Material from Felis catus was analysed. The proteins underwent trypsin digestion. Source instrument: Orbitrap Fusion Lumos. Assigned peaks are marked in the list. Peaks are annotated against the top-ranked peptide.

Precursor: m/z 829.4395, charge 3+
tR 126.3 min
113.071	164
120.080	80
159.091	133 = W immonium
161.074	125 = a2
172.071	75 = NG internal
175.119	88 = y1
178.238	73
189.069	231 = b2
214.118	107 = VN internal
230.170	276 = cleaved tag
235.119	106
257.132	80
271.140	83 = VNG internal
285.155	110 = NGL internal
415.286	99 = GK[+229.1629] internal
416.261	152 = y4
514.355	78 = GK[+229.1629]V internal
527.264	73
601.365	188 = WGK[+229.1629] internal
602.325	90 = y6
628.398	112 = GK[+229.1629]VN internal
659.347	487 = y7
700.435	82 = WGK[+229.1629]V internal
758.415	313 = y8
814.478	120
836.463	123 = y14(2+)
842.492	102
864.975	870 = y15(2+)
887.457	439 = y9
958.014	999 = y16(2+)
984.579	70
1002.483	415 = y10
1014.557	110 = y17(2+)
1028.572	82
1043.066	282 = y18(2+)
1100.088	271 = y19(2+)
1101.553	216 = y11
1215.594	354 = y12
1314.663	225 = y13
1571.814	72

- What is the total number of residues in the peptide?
  A total of 22 residues.

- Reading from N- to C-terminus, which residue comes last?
  Arginine, i.e. R.

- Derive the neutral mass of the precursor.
  The calculation (m/z − 1.00728) × 3 returns 2485.297 Da.

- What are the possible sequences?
  - GMVNGLWGK[+229.1629]VNVDEVGGEALGR (very strong)